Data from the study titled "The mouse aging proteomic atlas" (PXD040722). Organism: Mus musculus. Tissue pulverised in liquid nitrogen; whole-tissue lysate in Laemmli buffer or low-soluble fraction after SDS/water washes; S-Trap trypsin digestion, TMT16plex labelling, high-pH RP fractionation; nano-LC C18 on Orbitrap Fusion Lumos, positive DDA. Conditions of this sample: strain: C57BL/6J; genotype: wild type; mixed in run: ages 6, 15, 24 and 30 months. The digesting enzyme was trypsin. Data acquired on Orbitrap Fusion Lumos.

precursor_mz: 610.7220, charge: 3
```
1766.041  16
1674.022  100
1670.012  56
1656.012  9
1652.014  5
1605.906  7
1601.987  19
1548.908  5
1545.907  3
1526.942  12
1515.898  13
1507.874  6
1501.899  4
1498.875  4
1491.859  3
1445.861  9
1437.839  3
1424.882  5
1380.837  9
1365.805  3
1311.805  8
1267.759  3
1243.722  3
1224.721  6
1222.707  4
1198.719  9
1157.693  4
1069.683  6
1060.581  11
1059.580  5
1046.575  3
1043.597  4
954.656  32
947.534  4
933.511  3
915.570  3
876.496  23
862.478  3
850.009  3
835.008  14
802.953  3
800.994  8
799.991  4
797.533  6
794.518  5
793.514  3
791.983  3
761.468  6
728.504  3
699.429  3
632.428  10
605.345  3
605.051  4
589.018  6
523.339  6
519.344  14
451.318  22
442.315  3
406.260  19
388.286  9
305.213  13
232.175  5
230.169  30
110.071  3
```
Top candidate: [TMTpro]-TIIEDAK[TMTpro]K[TMTpro]
Confidence: confident
PTMs: a TMTpro tag on the N-terminus, a TMTpro tag on K7 and a TMTpro tag on K8
Error: -0.1 ppm
Intensity explained: 28%
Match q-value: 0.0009
From protein: MICOS complex subunit Mic60 (Immt, Q8CAQ8)
Position in protein: 306-313
Order not shown by the fragments: none
Peak identities: 954.656 (y3); 876.496 (b5); 451.318 (y1); 406.260 (b1); 519.344 (b2); 305.213 (whole tag); 632.428 (b3); 1198.719 (y5); 1311.805 (y6); 1069.683 (y4); 761.468 (b4); 1424.882 (y7); 947.534 (b6); 442.315 (y2^2+); 915.570 (parent^2+)